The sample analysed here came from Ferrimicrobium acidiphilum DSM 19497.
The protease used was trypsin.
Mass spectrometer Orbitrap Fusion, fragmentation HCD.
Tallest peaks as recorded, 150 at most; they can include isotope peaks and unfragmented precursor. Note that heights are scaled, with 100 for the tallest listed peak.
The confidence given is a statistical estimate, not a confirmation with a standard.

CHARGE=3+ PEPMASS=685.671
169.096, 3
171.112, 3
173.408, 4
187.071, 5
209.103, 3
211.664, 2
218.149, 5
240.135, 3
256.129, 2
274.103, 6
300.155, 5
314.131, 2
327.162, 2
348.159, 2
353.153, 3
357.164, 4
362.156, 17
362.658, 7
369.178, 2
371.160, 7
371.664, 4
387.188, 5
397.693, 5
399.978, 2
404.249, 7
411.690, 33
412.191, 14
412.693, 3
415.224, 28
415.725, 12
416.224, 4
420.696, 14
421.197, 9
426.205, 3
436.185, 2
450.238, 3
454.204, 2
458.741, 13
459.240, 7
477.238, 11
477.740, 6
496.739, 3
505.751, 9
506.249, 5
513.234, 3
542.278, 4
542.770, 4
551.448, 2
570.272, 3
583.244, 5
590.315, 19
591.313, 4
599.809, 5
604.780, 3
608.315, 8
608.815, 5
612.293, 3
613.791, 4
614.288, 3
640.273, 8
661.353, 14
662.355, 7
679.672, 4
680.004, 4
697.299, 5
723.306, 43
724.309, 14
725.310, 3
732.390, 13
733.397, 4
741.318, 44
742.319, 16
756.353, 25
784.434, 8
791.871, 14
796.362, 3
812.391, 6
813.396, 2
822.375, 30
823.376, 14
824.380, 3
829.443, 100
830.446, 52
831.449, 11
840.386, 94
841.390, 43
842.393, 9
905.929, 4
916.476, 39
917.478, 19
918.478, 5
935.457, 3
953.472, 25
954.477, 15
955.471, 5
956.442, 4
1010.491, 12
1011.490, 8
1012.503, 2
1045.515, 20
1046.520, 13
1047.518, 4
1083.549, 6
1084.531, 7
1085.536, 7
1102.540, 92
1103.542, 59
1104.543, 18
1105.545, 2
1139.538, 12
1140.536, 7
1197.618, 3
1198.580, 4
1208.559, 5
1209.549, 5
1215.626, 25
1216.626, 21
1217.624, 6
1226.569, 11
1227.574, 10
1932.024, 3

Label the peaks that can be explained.
829.44 y9, 840.39 b9, 1102.54 y12, 1103.54 y12+i, 830.45 y9+i, 741.32 b8, 723.31 b8-18, 841.39 b9+i, 916.48 y10, 411.69 b9-18^2, 822.38 b9-18, 415.22 y9^2, 953.47 b10, 1215.63 y13, 1216.63 y13+i, 1045.52 y11, 917.48 y10+i, 590.32 y6, 1104.54 y12+2i, 362.16 b8-18^2, 742.32 b8+i, 954.48 b10+i, 724.31 b8-18+i, 412.19 b9-18^2+i, 420.70 b9^2, 661.35 y7, 823.38 b9-18+i, 1046.52 y11+i, 458.74 y10^2, 732.39 y8, 415.73 y9^2+i, 1139.54 b12, 1010.49 b11, 831.45 y9+2i, 477.24 b10^2, 1226.57 b13, 1227.57 b13+i, 842.39 b9+2i, 505.75 b11^2, 421.20 b9^2+i, 640.27 b7, 1011.49 b11+i, 608.32 y13^2, 371.16 b8^2, 1140.54 b12+i, 1084.53 y12-18, 404.25 y4, 1085.54 y12-18+i, 362.66 b8-18^2+i, 459.24 y10^2+i, 662.36 y7+i, 1217.62 y13+2i, 812.39 a9, 274.10 internal SQ[+0.9840]G, 477.74 b10^2+i, 1209.55 b13-17, 918.48 y10+2i, 387.19 internal Q[+0.9840]GTV, 583.24 b6, 608.82 y13^2+i, 187.07 internal Q[+0.9840]G, 506.25 b11^2+i, 599.81 y13-17^2, 218.15 y2, 1208.56 b13-18, 300.16 internal IGE, 371.66 b8^2+i, 542.77 y12-18^2, 1047.52 y11+2i, 680.00 p-18^3+i, 733.40 y8+i, 591.31 y6+i, 613.79 b13^2, 416.22 y9^2+2i, 679.67 p-18^3, 412.69 b9-18^2+2i, 240.14 internal PAA, 513.23 internal PAAGQ[+0.9840]S, 725.31 b8-18+2i, 604.78 b13-18^2, 824.38 b9-18+2i, 570.27 b12^2, 169.10 internal PA, 1197.62 y13-18, 171.11 internal IG, 209.10 b2, 935.46 b10-18, 614.29 b13^2+i, 496.74 b11-18^2, 813.40 a9+i, 454.20 b5, 256.13 internal SPA, 1105.55 y12+3i

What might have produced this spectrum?
HASASQ[+0.9840]GTVIGESPAAGQ[+0.9840]SVAK
Estimated probability: 0.99

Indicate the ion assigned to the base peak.
The peak at m/z 829.443 is y9: the last 9 residues (PAAGQSVAK), charge 1+.